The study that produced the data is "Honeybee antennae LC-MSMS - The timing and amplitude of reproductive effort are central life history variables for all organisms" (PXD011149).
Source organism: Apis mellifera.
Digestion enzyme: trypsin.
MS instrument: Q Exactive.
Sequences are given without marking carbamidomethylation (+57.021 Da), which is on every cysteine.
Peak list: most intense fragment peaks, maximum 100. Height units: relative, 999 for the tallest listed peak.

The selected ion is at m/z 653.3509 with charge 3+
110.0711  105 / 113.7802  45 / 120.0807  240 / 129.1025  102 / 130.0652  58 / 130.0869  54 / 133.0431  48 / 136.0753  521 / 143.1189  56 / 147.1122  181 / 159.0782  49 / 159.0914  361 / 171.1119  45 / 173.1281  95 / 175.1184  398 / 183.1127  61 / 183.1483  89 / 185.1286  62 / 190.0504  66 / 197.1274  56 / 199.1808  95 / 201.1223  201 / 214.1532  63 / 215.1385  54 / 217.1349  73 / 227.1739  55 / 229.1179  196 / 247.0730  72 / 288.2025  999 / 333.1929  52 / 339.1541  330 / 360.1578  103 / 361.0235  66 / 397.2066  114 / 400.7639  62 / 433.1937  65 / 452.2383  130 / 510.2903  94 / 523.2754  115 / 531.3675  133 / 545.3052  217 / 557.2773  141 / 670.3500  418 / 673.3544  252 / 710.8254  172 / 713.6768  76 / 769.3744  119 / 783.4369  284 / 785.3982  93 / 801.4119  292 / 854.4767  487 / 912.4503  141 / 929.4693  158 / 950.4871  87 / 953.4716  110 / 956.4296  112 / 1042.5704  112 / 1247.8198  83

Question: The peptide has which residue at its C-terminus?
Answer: Arginine (R)

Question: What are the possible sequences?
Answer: IDMLAATSILQQQAADIR
Assignment confidence: 99%

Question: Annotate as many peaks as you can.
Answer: 175.1184 -> y1, 201.1223 -> a2, 229.1179 -> b2, 288.2025 -> y2, 360.1578 -> b3, 545.3052 -> y5, 673.3544 -> y6, 785.3982 -> b8-H2O, 801.4119 -> y7, 912.4503 -> y8-NH3, 929.4693 -> y8, 1042.5704 -> y9

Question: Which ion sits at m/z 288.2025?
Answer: m/z 288.2025 = y2; the last 2 residues (IR), charge 1+.